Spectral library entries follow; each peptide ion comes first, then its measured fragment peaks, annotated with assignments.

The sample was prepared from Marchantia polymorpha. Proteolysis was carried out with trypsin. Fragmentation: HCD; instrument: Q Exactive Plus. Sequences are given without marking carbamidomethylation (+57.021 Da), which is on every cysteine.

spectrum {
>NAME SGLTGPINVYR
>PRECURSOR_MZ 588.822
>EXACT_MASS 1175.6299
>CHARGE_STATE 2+
- 101.07 (71)
- 102.06 (86)
- 104.05 (83)
- 110.07 (188)
- 120.08 (1000)
- 129.10 (219)
- 136.08 (271) = imm(Y)
- 143.12 (123)
- 145.06 (77) = b2+
- 147.11 (84)
- 158.09 (79) = y1-NH3+
- 159.08 (253)
- 171.11 (80)
- 173.13 (76)
- 175.12 (526) = y1+
- 183.15 (82)
- 185.16 (67)
- 187.07 (197)
- 187.14 (110)
- 197.13 (70)
- 201.12 (64)
- 207.11 (89)
- 215.14 (137)
- 244.17 (77)
- 258.14 (195) = b3+
- 262.12 (84)
- 288.20 (119)
- 290.15 (67)
- 338.18 (91) = y2+
- 359.19 (114) = b4+
- 381.22 (267) = y6++
- 392.17 (110)
- 409.73 (85) = y7++
- 427.21 (118)
- 460.25 (88) = y8++
- 463.21 (106)
- 480.25 (109)
- 486.70 (115)
- 495.22 (190)
- 529.79 (74)
- 551.29 (169) = y4+
- 560.23 (68)
- 577.25 (347)
- 578.24 (108)
- 579.74 (130)
- 579.82 (71) = p-H2O++
- 582.25 (90)
- 613.26 (114)
- 614.27 (133)
- 631.35 (63)
- 676.32 (182)
- 695.34 (124)
- 727.31 (122)
- 728.31 (184)
- 761.43 (517) = y6+
- 818.45 (841) = y7+
- 825.33 (96)
- 841.35 (130)
- 842.35 (337)
- 858.40 (169)
- 913.37 (70)
- 919.50 (561) = y8+
- 959.49 (67)
- 989.43 (288)
}
Match probability: 0.99

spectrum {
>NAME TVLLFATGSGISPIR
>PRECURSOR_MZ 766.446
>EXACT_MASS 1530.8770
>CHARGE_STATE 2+
- 106.50 (44)
- 120.08 (137) = imm(F)
- 122.85 (55)
- 129.10 (72)
- 136.08 (290)
- 143.12 (111) = internal GI-CO
- 169.10 (40)
- 171.11 (111) = internal GI
- 173.13 (343) = a2+
- 175.12 (126) = y1+
- 199.18 (154) = internal LL-CO
- 201.12 (791) = b2+
- 213.16 (32) = internal VL
- 227.17 (162) = internal LL
- 233.16 (49) = internal LF-CO
- 235.14 (227)
- 245.08 (60)
- 261.16 (57) = internal LF
- 263.14 (122)
- 269.19 (64)
- 296.20 (70) = b3-H2O+
- 298.14 (79)
- 314.21 (792) = b3+
- 334.18 (58)
- 368.23 (33) = y3-NH3+
- 374.24 (52) = internal LLF
- 385.25 (150) = y3+
- 399.30 (68) = a4+
- 409.28 (79) = b4-H2O+
- 411.22 (47)
- 415.18 (46)
- 427.29 (178) = b4+
- 443.27 (57)
- 455.26 (31) = y4-NH3+
- 461.28 (36)
- 472.29 (245) = y4+
- 514.30 (39)
- 544.30 (37) = y11-H2O++
- 556.35 (56) = b5-H2O+
- 571.32 (60)
- 585.37 (38) = y5+
- 627.39 (57) = b6-H2O+
- 642.39 (169) = y6+
- 657.38 (35) = y13-H2O++
- 728.43 (31) = b7-H2O+
- 729.43 (195) = y7+
- 760.39 (30)
- 786.45 (550) = y8+
- 881.47 (34)
- 887.49 (599) = y9+
- 940.52 (67) = y10-H2O+
- 958.53 (837) = y10+
- 1013.19 (105)
- 1013.52 (97)
- 1013.86 (101)
- 1087.59 (81) = y11-H2O+
- 1105.60 (1000) = y11+
- 1143.56 (39)
- 1218.68 (291) = y12+
- 1264.63 (44)
- 1265.14 (82)
- 1314.16 (37)
- 1331.76 (141) = y13+
- 1332.75 (37)
}
Match probability: 0.99

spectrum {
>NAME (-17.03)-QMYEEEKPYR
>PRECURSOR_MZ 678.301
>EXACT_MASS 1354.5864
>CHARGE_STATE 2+
- 102.05 (90) = imm(E)
- 110.07 (173)
- 112.09 (54) = imm(R-NH3)
- 120.08 (69)
- 129.10 (296)
- 130.09 (60)
- 136.08 (1000) = imm(Y)
- 141.10 (116)
- 147.11 (113)
- 167.08 (91)
- 169.10 (103)
- 169.13 (120)
- 175.12 (380) = y1+
- 197.13 (133)
- 223.15 (67)
- 226.12 (63)
- 233.16 (58)
- 237.13 (50)
- 240.13 (102)
- 248.16 (68)
- 251.15 (54)
- 259.09 (131) = internal EE
- 265.12 (76) = internal YE-CO
- 293.11 (338) = internal YE
- 343.21 (78)
- 354.18 (73)
- 378.15 (77) = a3+
- 402.20 (92) = y6-H2O++
- 406.14 (256) = b3+
- 411.21 (58) = y6++
- 422.15 (98) = internal YEE
- 435.23 (783) = y3+
- 453.25 (70)
- 457.72 (57)
- 466.73 (147) = y7-H2O++
- 475.73 (129) = y7++
- 487.23 (51)
- 514.27 (92)
- 535.18 (128) = b4+
- 549.25 (90)
- 557.26 (219) = y8++
- 563.33 (317) = y4+
- 585.31 (56)
- 606.79 (68)
- 607.29 (85)
- 619.30 (52)
- 619.80 (60)
- 628.31 (474)
- 650.30 (349)
- 660.28 (74)
- 660.39 (65)
- 669.29 (149) = p-H2O++
- 692.37 (288) = y5+
- 786.35 (65)
- 803.38 (240)
- 821.42 (389) = y6+
- 902.45 (139)
- 932.44 (61) = y7-H2O+
- 950.45 (216) = y7+
- 1030.48 (49)
- 1087.52 (232)
- 1113.52 (69) = y8+
- 1158.56 (248)
- 1255.61 (47)
}
Match probability: 0.99